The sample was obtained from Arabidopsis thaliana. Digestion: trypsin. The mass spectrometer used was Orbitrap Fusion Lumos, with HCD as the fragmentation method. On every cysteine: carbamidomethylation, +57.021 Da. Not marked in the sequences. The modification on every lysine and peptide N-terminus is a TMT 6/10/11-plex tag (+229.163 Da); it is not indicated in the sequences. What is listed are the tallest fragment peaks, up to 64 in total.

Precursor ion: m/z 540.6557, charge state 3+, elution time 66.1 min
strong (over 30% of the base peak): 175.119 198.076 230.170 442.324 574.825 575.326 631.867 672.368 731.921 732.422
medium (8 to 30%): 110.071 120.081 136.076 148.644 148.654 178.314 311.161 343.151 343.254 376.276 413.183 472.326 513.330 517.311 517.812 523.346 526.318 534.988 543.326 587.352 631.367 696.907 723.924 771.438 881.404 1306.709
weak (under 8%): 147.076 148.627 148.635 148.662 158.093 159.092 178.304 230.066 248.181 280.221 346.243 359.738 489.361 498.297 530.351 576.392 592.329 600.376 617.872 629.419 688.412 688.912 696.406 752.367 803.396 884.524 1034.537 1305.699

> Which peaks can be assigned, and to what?
y1 +R 175.119; y4 +LIA 472.326; y5 +D 587.352; b2++ +KM 359.738; b5++ +TVD 517.311; b6++ +D 574.825; b7++ +L 631.367; y1-NH3 158.093; p-NH3+++ 534.988; cleaved tag 230.170

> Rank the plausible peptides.
KMTVDDLIAR, 0.95

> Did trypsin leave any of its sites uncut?
Yes; the enzyme missed 1, after K1.

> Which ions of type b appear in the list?
b2, b5, b6 and b7.

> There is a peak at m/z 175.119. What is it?
The annotation at m/z 175.119 is y1, which stands for the last residue (R), charge 1+.

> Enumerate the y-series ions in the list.
y1, y4 and y5.